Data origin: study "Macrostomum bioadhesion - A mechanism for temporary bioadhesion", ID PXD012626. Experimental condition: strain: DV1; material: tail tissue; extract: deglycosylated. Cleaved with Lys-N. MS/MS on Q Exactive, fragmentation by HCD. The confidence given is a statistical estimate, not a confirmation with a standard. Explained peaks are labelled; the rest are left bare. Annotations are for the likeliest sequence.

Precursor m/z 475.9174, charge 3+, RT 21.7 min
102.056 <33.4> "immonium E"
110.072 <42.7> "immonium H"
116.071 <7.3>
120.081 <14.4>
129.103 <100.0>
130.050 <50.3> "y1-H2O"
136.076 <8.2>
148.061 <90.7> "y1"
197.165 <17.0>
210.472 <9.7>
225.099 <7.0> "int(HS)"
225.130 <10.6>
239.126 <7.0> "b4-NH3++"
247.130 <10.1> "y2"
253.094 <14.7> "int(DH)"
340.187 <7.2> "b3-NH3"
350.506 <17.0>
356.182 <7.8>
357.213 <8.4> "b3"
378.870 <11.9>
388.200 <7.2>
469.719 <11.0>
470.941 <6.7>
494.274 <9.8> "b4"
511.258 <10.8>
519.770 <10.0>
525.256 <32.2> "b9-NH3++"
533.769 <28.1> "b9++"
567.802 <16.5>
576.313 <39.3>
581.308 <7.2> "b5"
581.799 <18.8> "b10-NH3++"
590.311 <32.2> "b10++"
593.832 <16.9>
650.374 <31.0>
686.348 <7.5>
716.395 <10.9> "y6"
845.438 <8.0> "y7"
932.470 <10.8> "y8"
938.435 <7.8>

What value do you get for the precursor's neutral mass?
1424.730 Da, obtained as 3 × (m/z − 1.00728).

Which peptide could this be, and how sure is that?
1. KIDHSEARELVE [0.99]

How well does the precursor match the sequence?
m/z (calc) = 475.9159; error = +3.1 ppm.

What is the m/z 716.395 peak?
m/z 716.395 is due to y6, that is, the last 6 residues (ARELVE), charge 1+.

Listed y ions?
y1, y2, y6, y7 and y8.

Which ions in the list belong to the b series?
b3, b4, b5, b9 and b10.